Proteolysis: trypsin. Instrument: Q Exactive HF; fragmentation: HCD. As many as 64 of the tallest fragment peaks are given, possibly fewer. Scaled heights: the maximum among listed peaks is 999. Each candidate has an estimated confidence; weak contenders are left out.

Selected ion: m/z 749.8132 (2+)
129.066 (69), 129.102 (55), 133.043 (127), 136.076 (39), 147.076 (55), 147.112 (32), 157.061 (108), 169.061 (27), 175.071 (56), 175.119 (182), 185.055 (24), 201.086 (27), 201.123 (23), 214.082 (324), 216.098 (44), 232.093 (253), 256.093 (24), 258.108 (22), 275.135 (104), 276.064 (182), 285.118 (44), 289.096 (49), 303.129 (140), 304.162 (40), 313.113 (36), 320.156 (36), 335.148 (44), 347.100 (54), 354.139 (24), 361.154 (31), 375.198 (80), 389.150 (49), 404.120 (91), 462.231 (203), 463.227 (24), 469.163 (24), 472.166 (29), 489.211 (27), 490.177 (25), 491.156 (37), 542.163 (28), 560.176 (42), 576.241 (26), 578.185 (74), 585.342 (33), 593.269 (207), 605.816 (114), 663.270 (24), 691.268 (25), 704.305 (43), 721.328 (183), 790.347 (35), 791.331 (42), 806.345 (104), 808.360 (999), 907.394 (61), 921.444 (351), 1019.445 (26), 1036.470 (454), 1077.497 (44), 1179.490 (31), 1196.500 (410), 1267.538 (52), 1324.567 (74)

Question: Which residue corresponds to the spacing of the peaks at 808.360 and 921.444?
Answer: Observed difference: 113.084. Matching residue: leucine or isoleucine (L/I). Residue mass: 113.084.

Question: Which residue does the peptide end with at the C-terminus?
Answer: Arginine, i.e. R.

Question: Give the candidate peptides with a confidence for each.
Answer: SSGAC(+57.02)DISQMSAER
Confidence: secure
Alternative assignments: none

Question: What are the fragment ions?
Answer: y1 175.119 | y2 304.162 | y3 375.198 | y4 462.231 | y5 593.269 | y6 721.328 | y7 808.360 | y8 921.444 | y9 1036.470 | y10 1196.500 | y11 1267.538 | y12 1324.567 | b2 175.071 | b3 232.093 | b4 303.129 | b6 578.185 | b7 691.268 | y5-NH3 576.241 | y6-NH3 704.305 | y7-H2O 790.347 | y7-NH3 791.331 | y9-NH3 1019.445 | b2-H2O 157.061 | b3-H2O 214.082 | b4-H2O 285.118 | b6-H2O 560.176 | a2 147.076 | a4 275.135 | internal GA 129.066 | internal AE 201.086 | internal IS 201.123 | internal SQ 216.098 | internal C(+57.02)D 276.064 | internal GAC(+57.02) 289.096 | internal AC(+57.02)D 347.100 | internal C(+57.02)DI 389.150 | internal GAC(+57.02)D 404.120 | immonium C(cam) 133.043

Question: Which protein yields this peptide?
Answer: Bromodomain adjacent to zinc finger domain protein 1A (Baz1a, O88379), residues 962 to 975.